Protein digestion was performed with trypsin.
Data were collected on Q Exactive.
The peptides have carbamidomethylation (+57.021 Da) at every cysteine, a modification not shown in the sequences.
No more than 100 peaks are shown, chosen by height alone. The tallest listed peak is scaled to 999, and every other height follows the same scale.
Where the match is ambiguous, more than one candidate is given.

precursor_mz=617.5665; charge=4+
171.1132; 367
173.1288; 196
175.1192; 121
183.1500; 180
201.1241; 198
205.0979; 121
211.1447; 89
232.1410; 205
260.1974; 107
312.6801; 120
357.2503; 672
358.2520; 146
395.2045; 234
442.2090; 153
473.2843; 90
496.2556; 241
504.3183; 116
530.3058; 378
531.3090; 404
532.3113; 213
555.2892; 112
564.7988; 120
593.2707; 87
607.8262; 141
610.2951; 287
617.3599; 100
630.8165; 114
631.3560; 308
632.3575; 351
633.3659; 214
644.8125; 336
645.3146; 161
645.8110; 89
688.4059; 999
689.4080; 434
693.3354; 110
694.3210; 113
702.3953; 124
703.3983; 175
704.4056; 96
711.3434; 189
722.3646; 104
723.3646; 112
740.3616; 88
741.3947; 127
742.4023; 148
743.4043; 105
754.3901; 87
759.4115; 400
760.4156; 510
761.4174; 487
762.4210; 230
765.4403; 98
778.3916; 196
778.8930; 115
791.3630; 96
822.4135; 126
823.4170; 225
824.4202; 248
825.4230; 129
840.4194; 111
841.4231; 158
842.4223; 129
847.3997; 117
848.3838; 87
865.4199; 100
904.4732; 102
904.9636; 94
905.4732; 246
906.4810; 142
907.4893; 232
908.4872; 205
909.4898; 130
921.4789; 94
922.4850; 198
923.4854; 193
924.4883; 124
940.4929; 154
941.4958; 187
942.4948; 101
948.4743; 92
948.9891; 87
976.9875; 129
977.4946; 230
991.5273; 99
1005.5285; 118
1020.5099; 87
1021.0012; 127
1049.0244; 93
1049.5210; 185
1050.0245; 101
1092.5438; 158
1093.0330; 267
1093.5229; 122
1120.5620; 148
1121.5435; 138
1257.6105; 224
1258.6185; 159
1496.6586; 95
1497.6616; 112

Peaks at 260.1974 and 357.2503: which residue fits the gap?
The residue matching the gap of 97.0529 is proline (P), residue mass 97.0528.

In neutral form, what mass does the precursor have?
2466.237 Da. Working: subtract the proton mass 1.00728 from the m/z, then multiply by 4.

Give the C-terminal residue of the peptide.
K (lysine).

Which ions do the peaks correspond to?
260.1974 (y2), 357.2503 (y3), 504.3183 (y4), 688.4059 (y6), 904.4732 (y8), 1005.5285 (y9), 1120.5620 (y10), 1257.6105 (y11), 754.3901 (y13²⁺), 904.9636 (y16²⁺), 948.4743 (y17²⁺), 976.9875 (y18²⁺), 1020.5099 (y19²⁺), 1049.0244 (y20²⁺), 1092.5438 (y21²⁺), 171.1132 (b2), 358.2520 (y3 M+1), 689.4080 (y6 M+1), 977.4946 (y18²⁺ M+1), 1049.5210 (y20²⁺ M+1), 1050.0245 (y20²⁺ M+2), 1258.6185 (y11 M+1)

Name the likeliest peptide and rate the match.
AVISGSGSSTLHIHDTTDPSFPLK (prob. 99%)